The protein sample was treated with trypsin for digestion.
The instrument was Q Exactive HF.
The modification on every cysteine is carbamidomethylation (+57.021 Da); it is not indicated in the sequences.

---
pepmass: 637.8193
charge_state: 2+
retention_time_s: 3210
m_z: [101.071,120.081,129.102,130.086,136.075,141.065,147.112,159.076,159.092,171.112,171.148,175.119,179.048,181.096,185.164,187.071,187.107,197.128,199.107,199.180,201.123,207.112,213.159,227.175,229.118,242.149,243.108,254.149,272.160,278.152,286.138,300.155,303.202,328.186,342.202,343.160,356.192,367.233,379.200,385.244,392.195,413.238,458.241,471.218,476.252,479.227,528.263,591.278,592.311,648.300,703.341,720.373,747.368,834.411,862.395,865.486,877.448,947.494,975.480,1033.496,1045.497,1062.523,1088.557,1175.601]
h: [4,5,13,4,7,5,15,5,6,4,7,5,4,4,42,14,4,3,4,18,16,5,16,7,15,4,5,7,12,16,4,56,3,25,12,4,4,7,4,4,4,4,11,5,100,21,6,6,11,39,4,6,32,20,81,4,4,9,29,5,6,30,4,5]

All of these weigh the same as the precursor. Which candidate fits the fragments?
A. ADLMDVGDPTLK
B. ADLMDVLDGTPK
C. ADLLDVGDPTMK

Choice C (ADLLDVGDPTMK). Per candidate, the matched b and y ions number 5 for A, 5 for B and 14 for C.

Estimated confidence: 99%
Fragment assignments:
y4+ 476.252
y8+ 862.395
b3+ 300.155
y6+ 648.300
y7+ 747.368
y9+ 975.480
int LDV 328.186
int LL-CO 199.180
y2+ 278.152
int DL-CO 201.123
int DL 229.118
y1+ 147.112
b2+ 187.071
y1-H2O+ 129.102
int DLL 342.202
a3+ 272.160
y4-H2O+ 458.241
int LL 227.175
b5+ 528.263
y5+ 591.278
a2+ 159.076
a4+ 385.244
b4+ 413.238
y3+ 379.200
int PT 199.107
y10+ 1088.557
int PT-CO 171.112
y1-NH3+ 130.086
int PT-H2O 181.096